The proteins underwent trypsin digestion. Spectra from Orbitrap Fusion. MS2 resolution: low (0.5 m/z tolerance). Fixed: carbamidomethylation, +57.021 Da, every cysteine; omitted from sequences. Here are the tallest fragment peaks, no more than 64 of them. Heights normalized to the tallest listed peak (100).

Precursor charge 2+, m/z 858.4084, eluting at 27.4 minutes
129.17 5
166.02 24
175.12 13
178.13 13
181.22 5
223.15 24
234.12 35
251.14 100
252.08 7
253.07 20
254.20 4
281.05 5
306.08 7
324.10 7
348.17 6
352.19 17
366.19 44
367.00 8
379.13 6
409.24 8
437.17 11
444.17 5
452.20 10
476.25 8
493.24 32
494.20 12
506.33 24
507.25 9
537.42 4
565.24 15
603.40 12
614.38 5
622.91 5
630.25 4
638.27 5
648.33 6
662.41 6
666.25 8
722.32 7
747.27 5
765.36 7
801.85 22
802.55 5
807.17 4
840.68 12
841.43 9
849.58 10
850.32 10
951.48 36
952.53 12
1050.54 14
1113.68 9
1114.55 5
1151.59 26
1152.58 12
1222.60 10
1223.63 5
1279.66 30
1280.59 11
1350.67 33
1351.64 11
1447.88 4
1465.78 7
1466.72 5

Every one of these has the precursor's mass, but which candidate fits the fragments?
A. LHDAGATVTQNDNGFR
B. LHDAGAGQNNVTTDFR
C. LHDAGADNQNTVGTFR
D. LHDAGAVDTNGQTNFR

A
Series b and y, matched ions: 20 for A, 12 for B, 12 for C and 15 for D.

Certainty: 99%
Explained peaks:
251.14,b2
366.19,b3
951.48,y8
1350.67,y13
493.24,y4
1279.66,y12
1151.59,y10
223.15,a2
801.85,y15^2+
565.24,b6
1050.54,y9
175.12,y1
494.20,b5
952.53,y8 isotope
1152.58,y10 isotope
437.17,b4
1280.59,y12 isotope
1351.64,y13 isotope
1222.60,y11
849.58,parent-H2O^2+
850.32,y7
666.25,b7
409.24,a4
476.25,b5-H2O or y4-NH3
367.00,b3 isotope
1465.78,y14
722.32,y6
765.36,b8
379.13,y3
348.17,b3-H2O
648.33,b7-H2O
747.27,b8-H2O
638.27,a7
1466.72,y14 isotope
537.42,a6